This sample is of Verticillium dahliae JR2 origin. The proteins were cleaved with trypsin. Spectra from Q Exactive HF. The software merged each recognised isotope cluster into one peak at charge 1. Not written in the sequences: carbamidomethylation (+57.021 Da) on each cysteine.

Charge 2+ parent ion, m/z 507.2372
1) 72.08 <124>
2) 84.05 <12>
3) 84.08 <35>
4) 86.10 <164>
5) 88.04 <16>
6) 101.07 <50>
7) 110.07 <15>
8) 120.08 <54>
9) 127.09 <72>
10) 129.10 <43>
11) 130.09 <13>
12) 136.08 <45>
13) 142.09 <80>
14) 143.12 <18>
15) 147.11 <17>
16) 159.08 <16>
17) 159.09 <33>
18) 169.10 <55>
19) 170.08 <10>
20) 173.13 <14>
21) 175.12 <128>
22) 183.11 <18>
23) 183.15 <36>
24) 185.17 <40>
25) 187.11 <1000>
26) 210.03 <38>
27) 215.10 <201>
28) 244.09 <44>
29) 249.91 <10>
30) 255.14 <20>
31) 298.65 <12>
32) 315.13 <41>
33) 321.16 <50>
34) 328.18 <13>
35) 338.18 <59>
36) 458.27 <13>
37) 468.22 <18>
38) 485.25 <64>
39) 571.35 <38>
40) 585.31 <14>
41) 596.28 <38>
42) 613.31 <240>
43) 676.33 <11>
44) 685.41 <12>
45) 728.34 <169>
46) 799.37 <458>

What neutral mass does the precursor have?
1012.460 Da, i.e. (m/z − 1.00728) × 2.

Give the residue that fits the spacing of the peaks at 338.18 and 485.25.
Delta = 147.07; match: phenylalanine (F) (residue mass 147.07).

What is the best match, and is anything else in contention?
{"DVADQFYR": 0.99}

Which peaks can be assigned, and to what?
- imm(V), 72.08
- imm(Q-17), 84.05
- a1, 88.04
- imm(Q), 101.07
- imm(F), 120.08
- imm(Y), 136.08
- y1, 175.12
- a2, 187.11
- b2, 215.10
- internal DQ, 244.09
- internal ADQ, 315.13
- y2-17, 321.16
- y2, 338.18
- y3-17, 468.22
- y3, 485.25
- y4-17, 596.28
- y4, 613.31
- y5, 728.34
- y6, 799.37